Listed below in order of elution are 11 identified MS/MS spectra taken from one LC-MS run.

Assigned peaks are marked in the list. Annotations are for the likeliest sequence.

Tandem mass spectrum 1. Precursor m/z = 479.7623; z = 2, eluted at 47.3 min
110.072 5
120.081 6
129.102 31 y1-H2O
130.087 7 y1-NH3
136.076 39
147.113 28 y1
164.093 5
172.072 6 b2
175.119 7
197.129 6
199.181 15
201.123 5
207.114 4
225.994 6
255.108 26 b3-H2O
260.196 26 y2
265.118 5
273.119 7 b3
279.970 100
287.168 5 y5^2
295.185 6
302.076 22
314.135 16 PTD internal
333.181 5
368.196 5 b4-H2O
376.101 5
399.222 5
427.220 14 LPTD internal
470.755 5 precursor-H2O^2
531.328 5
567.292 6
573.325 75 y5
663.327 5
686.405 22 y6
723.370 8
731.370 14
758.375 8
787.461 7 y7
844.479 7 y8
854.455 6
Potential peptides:
  NGTLPTDIK (0.99)
Precursor mass error: -3.2 ppm
Backbone bonds with an ion: 6 of 8

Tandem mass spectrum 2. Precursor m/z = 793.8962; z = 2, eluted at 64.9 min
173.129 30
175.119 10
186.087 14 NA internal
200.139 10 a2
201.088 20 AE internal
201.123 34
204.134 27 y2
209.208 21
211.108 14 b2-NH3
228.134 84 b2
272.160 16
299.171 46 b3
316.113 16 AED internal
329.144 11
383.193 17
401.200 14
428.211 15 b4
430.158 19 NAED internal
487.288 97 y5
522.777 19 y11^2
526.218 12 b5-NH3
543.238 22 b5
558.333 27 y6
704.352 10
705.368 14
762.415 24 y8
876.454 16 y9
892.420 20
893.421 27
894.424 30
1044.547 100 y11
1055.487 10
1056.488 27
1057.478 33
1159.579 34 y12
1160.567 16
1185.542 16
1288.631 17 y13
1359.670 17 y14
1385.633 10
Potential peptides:
  INAEDPANGFAPSVGK (0.99)
Precursor mass error: +2.7 ppm
Backbone bonds with an ion: 9 of 15
Probably mixed in: SLAEQYGMEETAVR (2+, m/z 792.37): 175.12 y1; 201.12 b2; 272.16 b3; 401.20 b4; 892.42 y8; 1055.49 y9

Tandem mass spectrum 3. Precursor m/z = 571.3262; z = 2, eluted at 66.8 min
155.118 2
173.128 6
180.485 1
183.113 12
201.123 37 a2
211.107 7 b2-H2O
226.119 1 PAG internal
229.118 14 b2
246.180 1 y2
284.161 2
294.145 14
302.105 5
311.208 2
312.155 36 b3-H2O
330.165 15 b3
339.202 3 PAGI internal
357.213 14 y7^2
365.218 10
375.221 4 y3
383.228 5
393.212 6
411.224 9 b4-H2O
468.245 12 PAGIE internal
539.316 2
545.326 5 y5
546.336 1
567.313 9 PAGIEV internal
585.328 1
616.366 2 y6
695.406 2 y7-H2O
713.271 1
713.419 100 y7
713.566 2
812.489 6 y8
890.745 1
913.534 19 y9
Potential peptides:
  EVTVPAGIEVK (0.99)
Precursor mass error: -1.0 ppm
Backbone bonds with an ion: 7 of 10

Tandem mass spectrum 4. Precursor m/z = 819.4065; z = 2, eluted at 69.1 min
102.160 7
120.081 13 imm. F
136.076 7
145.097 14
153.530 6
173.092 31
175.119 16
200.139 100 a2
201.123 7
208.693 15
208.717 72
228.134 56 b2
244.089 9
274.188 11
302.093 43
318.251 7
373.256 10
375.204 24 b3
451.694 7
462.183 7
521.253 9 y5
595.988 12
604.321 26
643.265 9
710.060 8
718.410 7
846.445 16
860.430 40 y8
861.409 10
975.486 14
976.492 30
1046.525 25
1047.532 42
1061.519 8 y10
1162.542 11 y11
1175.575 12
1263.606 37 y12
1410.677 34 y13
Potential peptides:
  NIFTTSNPEIESASK (0.90)
Precursor mass error: +2.5 ppm
Backbone bonds with an ion: 6 of 14
Probably mixed in: TASSDQAEEIC(cam)AVVR (2+, m/z 818.38): 173.09 b2; 175.12 y1; 274.19 y2; 373.26 y3; 462.18 b5; 604.32 y5; 846.45 y7; 975.49 y8; 1046.53 y9

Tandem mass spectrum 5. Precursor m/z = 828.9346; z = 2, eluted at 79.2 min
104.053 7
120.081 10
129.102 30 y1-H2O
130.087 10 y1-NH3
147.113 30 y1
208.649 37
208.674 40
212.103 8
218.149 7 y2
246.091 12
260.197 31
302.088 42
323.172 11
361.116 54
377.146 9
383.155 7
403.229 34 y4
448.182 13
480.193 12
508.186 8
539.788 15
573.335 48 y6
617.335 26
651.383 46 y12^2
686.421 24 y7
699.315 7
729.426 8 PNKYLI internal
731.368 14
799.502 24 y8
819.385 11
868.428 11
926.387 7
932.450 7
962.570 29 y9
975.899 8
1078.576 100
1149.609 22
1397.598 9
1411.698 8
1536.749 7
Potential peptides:
  (pyro)-QEDPNKYLIGIGQAK (0.99)
Precursor mass error: +1.7 ppm
Backbone bonds with an ion: 8 of 14
Probably mixed in: MNDFAPLHNPMEIK (2+, m/z 828.90): 246.09 b2; 260.20 y2; 361.12 b3; 508.19 b4; 617.34 y5; 1078.58 y9; 1149.61 y10; 1397.60 b12; 1411.70 y12

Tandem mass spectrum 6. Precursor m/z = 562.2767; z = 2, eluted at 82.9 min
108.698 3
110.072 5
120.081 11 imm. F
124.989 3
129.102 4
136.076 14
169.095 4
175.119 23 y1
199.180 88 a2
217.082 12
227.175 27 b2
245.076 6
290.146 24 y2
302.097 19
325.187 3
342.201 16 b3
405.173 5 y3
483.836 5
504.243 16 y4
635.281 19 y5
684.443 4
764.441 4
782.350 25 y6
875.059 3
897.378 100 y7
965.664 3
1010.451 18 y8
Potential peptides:
  IIDFMVDDR (0.99)
Precursor mass error: +0.8 ppm
Backbone bonds with an ion: 8 of 8

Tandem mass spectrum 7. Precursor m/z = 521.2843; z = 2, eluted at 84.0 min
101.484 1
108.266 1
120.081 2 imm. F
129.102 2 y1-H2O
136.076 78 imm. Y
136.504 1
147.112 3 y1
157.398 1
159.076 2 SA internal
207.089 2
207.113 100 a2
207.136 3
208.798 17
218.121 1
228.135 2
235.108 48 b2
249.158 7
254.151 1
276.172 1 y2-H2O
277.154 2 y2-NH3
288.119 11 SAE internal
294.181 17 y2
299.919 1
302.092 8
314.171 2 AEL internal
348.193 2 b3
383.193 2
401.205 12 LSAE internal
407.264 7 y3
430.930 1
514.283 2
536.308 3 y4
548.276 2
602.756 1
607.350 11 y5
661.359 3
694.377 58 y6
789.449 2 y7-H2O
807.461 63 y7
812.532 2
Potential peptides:
  AYLSAELFK (0.99)
Precursor mass error: -0.2 ppm
Backbone bonds with an ion: 7 of 8

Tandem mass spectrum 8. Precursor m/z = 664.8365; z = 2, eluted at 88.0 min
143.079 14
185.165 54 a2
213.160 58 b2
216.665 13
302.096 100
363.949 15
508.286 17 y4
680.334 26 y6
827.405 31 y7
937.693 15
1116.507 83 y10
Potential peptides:
  VLASMFGDYAVR (0.90)
Precursor mass error: -0.8 ppm
Backbone bonds with an ion: 4 of 11

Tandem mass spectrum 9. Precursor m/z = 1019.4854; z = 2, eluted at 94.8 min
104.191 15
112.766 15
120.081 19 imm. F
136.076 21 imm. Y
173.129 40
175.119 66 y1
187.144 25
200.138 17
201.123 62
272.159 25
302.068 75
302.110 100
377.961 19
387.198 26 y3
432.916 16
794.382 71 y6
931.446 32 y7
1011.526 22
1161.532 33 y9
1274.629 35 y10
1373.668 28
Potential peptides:
  GSDLEYVLTEHPFYPDR (0.90)
Precursor mass error: +4.1 ppm
Backbone bonds with an ion: 6 of 16

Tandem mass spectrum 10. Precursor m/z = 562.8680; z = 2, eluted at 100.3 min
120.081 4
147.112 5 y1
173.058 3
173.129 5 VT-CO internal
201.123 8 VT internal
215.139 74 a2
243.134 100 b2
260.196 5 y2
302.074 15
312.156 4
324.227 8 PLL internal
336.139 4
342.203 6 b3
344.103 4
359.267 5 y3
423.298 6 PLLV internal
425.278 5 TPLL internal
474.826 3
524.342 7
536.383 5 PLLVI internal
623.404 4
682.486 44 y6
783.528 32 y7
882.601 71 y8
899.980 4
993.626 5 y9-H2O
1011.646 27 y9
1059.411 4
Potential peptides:
  IEVTPLLVIK (0.99)
Precursor mass error: -0.2 ppm
Backbone bonds with an ion: 7 of 9

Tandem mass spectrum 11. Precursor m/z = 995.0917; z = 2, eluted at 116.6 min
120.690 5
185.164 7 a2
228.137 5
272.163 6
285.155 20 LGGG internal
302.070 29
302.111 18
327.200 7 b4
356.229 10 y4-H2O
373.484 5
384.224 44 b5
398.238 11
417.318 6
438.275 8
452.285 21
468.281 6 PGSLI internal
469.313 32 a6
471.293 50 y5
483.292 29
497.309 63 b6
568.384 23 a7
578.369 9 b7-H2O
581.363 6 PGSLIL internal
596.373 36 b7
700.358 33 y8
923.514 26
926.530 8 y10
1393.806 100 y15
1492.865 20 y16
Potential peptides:
  VLGGGIVPGSLILIGGDPGIGK (0.90)
Precursor mass error: +0.9 ppm
Backbone bonds with an ion: 7 of 21

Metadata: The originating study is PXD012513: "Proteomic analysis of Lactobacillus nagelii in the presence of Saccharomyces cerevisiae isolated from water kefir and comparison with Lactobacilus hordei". The sample: organism: Liquorilactobacillus hordei; strain: TMW 1.1822; material: whole culture cells; treatment: none (single culture); time: 10 hour; medium: water kefir medium. The protease here was trypsin. The mass spectrometer used was Q Exactive HF, with HCD as the fragmentation method.